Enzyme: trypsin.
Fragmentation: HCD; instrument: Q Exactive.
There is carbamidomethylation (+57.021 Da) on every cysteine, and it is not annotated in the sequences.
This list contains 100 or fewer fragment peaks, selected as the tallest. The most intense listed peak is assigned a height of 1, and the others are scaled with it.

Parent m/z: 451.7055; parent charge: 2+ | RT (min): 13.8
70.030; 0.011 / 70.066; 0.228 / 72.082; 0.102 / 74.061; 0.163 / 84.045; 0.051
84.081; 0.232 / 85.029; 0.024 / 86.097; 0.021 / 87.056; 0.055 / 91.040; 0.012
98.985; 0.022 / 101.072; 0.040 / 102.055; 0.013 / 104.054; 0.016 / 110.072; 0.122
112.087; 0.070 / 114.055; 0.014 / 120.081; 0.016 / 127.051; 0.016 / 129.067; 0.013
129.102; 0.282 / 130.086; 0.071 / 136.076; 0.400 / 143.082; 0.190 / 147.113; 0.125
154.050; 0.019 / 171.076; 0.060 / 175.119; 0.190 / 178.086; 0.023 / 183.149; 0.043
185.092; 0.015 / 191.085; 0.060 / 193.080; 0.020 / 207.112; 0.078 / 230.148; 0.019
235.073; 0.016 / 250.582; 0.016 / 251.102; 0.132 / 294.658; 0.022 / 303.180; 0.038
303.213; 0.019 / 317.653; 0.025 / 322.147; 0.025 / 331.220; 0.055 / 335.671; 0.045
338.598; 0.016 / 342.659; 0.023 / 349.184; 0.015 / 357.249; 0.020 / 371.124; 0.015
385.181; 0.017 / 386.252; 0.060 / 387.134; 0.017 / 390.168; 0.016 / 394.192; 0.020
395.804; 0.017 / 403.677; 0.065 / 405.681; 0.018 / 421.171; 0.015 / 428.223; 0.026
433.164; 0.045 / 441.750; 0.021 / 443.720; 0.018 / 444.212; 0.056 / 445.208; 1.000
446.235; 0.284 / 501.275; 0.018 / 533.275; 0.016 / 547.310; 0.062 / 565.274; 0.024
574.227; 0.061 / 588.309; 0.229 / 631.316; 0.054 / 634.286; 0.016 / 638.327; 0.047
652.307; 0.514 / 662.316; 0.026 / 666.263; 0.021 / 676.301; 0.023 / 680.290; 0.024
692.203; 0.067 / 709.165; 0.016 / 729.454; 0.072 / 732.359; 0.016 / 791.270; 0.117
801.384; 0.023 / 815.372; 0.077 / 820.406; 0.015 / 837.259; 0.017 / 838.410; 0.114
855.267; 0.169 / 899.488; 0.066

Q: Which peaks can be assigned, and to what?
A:
  84.081 immonium K-NH3
  104.054 immonium M
  112.087 immonium R-NH3
  136.076 immonium Y
  175.119 y1
  251.102 b2
  303.213 y2
  317.653 y5-H2O²⁺
  386.252 y3-CH4SO
  501.275 y4-CH4SO
  565.274 y4
  588.309 y5-CH4SO
  652.307 y5
  815.372 y6

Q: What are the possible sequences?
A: SYSDM(ox)KR, good, 95%

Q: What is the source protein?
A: Serine/arginine-rich splicing factor 4 (SRSF4, Q08170), residues 149 to 155 (shared; other genes: 1).

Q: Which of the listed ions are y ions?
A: y1, y2, y4, y5 and y6.

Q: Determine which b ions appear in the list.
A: b2.

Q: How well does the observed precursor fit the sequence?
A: Referenced to the computed m/z of 451.7055, the error is +0.1 ppm.